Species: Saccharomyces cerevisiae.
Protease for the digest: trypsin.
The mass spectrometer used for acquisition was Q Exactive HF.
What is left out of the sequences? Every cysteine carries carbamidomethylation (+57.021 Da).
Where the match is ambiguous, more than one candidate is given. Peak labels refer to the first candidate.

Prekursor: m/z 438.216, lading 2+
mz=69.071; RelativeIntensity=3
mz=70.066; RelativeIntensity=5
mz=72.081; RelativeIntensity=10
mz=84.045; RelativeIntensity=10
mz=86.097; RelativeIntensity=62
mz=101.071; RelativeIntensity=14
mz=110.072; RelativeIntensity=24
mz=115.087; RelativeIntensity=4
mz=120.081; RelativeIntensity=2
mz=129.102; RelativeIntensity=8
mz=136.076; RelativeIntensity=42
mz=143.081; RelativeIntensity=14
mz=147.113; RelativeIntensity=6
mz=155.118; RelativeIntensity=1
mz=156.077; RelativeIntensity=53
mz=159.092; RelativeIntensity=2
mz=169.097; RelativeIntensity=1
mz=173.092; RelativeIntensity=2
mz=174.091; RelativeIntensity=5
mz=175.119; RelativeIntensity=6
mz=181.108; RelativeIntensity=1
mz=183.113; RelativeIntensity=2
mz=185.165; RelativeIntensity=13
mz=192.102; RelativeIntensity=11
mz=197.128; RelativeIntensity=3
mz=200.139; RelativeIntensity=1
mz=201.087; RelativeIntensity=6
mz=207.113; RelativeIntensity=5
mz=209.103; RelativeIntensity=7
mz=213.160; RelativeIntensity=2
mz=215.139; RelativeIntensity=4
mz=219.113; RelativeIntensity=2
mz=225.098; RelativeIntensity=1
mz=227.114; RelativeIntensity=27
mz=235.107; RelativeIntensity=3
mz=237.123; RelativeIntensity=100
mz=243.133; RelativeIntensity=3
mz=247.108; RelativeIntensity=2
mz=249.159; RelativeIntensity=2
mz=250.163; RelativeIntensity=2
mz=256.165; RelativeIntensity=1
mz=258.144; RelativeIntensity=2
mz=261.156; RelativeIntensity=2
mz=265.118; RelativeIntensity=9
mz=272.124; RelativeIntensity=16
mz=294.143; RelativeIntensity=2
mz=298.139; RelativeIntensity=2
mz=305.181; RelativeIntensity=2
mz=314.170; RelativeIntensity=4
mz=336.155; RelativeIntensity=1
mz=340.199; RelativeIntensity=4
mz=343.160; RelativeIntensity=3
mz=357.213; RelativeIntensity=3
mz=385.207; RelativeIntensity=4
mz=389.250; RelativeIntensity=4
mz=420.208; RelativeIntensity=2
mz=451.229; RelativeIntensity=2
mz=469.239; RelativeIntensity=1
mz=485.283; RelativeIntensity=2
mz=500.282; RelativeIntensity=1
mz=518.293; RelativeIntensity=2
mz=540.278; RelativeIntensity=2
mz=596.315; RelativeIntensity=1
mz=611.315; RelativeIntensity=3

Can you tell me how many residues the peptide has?
The peptide is 8 residues long.

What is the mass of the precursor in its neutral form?
Computed: 874.417 Da. Method: (m/z − 1.00728) × 2.

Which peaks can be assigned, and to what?
immonium E-H2O 84.045 | immonium L/I 86.097 | immonium H 110.072 | internal-AA-CO 115.087 | immonium Y 136.076 | internal-AA 143.081 | y1 156.077 | internal-AE-CO 173.092 | internal-AE 201.087 | internal-YA-CO 207.113 | y2-H2O 209.103 | internal-EI-CO 215.139 | y2 227.114 | internal-YA 235.107 | a2 237.123 | internal-EI 243.133 | b2-H2O 247.108 | b2 265.118 | internal-AAE 272.124 | internal-AEI 314.170 | b3 336.155 | y3 340.199 | internal-AAEI 385.207 | y4-H2O 451.229 | y4 469.239 | y5 540.278 | y6 611.315

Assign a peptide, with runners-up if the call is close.
TYAAEIAH (confidence 99%)

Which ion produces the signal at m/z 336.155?
The identity of the m/z 336.155 peak is b3: the first 3 residues (TYA), charge 1+.